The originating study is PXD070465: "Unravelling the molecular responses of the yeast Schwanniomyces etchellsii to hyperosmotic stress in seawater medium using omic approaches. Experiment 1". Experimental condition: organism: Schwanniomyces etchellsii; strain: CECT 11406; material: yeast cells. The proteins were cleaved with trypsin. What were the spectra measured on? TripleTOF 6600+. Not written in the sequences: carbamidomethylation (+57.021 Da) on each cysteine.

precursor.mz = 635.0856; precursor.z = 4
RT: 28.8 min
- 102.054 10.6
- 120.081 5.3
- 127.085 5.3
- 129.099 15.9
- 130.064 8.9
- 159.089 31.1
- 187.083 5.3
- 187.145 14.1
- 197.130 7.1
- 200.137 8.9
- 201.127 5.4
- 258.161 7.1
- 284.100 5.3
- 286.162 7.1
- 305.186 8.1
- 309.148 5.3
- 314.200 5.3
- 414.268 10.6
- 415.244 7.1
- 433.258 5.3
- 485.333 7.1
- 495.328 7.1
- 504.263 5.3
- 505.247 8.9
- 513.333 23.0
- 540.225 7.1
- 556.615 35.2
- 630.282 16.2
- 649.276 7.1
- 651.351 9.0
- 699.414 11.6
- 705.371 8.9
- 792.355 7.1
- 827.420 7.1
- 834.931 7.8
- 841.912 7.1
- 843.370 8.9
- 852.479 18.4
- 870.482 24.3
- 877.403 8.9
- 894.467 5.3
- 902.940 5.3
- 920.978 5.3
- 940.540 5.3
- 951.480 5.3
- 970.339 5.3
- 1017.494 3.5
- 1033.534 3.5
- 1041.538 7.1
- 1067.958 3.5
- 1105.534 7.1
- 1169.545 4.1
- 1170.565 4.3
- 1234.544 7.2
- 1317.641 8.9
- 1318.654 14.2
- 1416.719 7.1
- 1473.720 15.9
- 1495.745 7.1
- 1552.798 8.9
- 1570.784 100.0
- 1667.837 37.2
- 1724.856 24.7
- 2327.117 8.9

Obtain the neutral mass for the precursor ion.
With 1.00728 as the proton mass, (m/z − 1.00728) × 4 = 2536.313 Da.

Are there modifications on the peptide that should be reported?
No, none.

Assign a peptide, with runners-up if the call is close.
- AKTIVWNGPPGVFEFDKFAQGTK (confidence 98%)

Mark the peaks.
m/z 102.054: E immonium
m/z 120.081: F immonium
m/z 159.089: W immonium
m/z 200.137: b(2)
m/z 305.186: y(3)
m/z 414.268: b(4)
m/z 495.328: b(5)-H2O
m/z 513.333: b(5)
m/z 556.615: y(15)+++
m/z 651.351: y(6)
m/z 699.414: b(6)
m/z 852.479: b(8)-H2O
m/z 870.482: b(8)
m/z 894.467: y(8)
m/z 1041.538: y(9)
m/z 1170.565: y(10)
m/z 1317.641: y(11)
m/z 1318.654: y(11) 13C
m/z 1416.719: y(12)
m/z 1473.720: y(13)
m/z 1552.798: y(14)-H2O
m/z 1570.784: y(14)
m/z 1667.837: y(15)
m/z 1724.856: y(16)

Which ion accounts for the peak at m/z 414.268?
The ion observed at m/z 414.268 is b(4). It represents the first 4 residues (AKTI), charge 1+.

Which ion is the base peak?
The peak at m/z 1570.784 is y(14): the last 14 residues (PGVFEFDKFAQGTK), charge 1+.

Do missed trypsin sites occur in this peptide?
missed=2; after K2 and K17.

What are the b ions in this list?
b2, b4, b5, b6 and b8.